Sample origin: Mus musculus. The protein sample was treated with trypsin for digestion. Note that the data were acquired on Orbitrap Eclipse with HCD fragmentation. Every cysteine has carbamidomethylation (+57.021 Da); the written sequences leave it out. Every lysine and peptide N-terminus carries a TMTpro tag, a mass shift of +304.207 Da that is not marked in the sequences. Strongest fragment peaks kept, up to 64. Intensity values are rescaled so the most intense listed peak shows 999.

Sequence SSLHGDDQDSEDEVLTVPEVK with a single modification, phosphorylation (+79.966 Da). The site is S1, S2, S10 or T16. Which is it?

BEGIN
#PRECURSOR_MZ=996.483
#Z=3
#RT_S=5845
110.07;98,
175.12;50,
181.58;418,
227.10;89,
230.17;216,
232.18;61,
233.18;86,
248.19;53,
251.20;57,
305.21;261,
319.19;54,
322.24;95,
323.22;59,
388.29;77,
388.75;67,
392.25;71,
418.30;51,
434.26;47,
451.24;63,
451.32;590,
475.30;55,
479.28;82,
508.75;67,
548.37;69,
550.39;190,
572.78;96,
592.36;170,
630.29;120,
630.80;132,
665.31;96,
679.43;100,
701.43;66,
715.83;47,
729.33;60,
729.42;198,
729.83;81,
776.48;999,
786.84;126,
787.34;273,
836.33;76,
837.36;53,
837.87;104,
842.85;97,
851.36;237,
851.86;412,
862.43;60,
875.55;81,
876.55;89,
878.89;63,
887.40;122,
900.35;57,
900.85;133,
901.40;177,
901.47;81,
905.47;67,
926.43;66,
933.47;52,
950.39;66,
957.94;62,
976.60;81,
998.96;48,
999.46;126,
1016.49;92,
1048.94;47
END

The modification lies on S10, hence SSLHGDDQDS(ph)EDEVLTVPEVK. Ion(s) b13^2 at 900.35 and y6 at 976.60: match for S10, no match for T16. The evidence from b3 at 592.36, b9^2 at 630.29 and b4 at 729.42 fits S10 and not S2. Looking at b3 at 592.36, b9^2 at 630.29 and b4 at 729.42, the match is with S10, not with S1.

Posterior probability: 99%
Fragment assignments: 776.48: y4 | 451.32: y1 | 851.86: b13-98^2+i | 305.21: intact tag | 851.36: b13-98^2 | 729.42: b4 | 550.39: y2 | 592.36: b3 | 630.80: b9^2+i | 786.84: b12-98^2 | 630.29: b9^2 | 679.43: y3 | 110.07: imm. H | 572.78: b8^2 | 1016.49: b7 | 227.10: internal-PE | 876.55: y5+i | 479.28: b2 | 875.55: y5 | 901.47: b6 | 976.60: y6 | 729.83: b11-98^2+i | 392.25: b1 | 388.75: y4^2 | 508.75: b7^2 | 701.43: a4 | 451.24: b6^2 | 729.33: b11-98^2 | 900.35: b13^2